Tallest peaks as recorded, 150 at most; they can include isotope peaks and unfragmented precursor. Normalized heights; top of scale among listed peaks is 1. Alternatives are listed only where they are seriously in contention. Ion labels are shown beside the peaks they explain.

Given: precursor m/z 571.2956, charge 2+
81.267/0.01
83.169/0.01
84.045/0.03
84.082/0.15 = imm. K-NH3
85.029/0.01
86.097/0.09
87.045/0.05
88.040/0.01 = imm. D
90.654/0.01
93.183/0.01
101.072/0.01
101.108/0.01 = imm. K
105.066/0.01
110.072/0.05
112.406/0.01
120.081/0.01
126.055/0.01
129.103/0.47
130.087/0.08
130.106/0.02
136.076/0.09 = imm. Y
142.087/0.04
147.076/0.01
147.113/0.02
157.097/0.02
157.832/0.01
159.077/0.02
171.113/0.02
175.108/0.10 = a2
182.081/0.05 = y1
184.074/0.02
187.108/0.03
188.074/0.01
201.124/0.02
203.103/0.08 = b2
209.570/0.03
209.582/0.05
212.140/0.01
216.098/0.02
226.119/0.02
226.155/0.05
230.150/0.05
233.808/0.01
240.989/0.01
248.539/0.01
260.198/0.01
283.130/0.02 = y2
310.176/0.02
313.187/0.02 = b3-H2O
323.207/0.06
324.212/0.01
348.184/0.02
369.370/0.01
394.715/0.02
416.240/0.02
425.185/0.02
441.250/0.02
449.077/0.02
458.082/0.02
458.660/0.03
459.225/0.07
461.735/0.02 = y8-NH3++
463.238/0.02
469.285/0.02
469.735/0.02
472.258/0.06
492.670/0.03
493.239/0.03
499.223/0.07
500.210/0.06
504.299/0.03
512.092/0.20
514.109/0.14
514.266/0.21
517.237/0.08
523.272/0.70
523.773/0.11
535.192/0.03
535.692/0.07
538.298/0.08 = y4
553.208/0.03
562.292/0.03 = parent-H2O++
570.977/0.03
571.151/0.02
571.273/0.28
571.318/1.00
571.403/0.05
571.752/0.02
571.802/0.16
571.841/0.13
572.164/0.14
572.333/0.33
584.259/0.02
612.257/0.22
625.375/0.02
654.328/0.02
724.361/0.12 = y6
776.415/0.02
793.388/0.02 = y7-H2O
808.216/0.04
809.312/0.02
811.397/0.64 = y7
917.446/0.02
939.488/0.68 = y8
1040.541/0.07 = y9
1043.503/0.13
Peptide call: TTKSADRVTY
Chance of being right: 0.99
Theoretical neutral mass: 1140.5775 Da
Precursor error: -0.7 ppm
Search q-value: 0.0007
From protein: A-kinase anchor protein 11 (AKAP11, Q9UKA4)
Species: Homo sapiens
Measured neutral mass: 1140.577 Da
Order taken from the database: A5-D6, R7-V8

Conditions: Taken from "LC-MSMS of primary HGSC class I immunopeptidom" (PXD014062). The biological material was derived from Homo sapiens. Conditions of this sample: material: ovarian tumor tissue; clinical group: high-grade serous ovarian carcinoma; extract: MHC class I immunoprecipitated peptides (W6/32). Data were acquired on peptides that had not been treated with a protease. Acquired on Q Exactive HF.